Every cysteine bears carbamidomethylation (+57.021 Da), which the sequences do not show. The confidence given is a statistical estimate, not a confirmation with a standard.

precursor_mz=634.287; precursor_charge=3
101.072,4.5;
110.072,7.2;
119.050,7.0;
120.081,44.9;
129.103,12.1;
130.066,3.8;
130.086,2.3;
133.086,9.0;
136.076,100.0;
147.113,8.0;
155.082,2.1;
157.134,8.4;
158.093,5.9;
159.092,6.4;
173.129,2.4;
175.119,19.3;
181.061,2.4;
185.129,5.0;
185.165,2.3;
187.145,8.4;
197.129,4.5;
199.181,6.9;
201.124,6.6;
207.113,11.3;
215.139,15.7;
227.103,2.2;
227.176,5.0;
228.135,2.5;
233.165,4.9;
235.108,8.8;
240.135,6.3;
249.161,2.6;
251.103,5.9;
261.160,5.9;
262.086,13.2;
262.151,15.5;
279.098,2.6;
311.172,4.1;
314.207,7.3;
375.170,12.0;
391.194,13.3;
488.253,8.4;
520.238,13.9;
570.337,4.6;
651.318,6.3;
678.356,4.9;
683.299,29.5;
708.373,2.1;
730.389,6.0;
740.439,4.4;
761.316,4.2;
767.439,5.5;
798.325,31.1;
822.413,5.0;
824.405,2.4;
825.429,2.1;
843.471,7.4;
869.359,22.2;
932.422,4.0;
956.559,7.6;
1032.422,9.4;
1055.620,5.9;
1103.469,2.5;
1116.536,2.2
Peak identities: 136.076 -> Imm-Y, 120.081 -> Imm-F, 798.325 -> y6+, 683.299 -> y5+, 869.359 -> y7+, 175.119 -> y1+, 262.151 -> y2+, 520.238 -> y4+, 391.194 -> y3+, 262.086 -> b2+, 375.170 -> b3+, 207.113 -> internal-AY-CO, 1032.422 -> y8+, 235.108 -> internal-AY, 488.253 -> b4+, 199.181 -> internal-LL-CO, 651.318 -> b5+, 251.103 -> internal-DY-CO, 158.093 -> y1-NH3+, 227.176 -> internal-LL, 311.172 -> b3-CH4SO+, 279.098 -> internal-DY, 1103.469 -> y9+
Best match: NM(ox)LLYFAYADYEESR (prob. 65%); NM(ox)LLYFSFADYEESR (prob. 30%)
More than one peptide fits the precursor and some of the fragments.

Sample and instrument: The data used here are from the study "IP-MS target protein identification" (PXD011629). Protein cleavage by trypsin. Dissociation method: HCD.